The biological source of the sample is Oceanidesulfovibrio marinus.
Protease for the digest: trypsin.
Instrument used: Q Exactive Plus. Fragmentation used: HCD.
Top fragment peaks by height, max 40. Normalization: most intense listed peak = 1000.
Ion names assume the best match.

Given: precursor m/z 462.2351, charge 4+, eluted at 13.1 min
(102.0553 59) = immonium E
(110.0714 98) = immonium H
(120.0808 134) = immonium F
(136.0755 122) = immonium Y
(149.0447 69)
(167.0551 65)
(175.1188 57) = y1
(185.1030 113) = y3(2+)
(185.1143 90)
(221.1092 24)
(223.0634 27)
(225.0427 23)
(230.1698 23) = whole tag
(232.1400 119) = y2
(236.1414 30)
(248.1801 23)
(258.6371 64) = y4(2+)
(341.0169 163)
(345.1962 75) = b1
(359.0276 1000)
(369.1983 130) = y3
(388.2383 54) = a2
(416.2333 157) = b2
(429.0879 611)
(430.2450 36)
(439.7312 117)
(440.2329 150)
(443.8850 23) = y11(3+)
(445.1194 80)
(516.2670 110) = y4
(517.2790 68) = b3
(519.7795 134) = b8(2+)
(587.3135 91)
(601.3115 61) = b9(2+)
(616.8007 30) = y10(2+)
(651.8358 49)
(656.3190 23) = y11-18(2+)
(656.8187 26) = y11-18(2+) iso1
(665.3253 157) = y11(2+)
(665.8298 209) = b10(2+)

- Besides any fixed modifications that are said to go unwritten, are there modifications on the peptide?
  Yes, the peptide carries a TMT 6/10/11-plex tag on the N-terminus.

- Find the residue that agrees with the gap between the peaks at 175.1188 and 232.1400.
  Peak-to-peak difference 57.0212; matches glycine (G), residue mass 57.0215.

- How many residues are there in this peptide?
  Number of residues: 14.

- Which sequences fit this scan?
  (+229.16)-DATPGRPNYEFHGR (0.99)

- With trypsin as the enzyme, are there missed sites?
  Zero missed sites.

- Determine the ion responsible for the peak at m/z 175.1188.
  The annotation at m/z 175.1188 is y1, which stands for the last residue (R), charge 1+.

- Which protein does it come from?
  Rhodanese domain-containing protein (DQK91_09835, A0A6P1ZHS7), residues 228 to 241.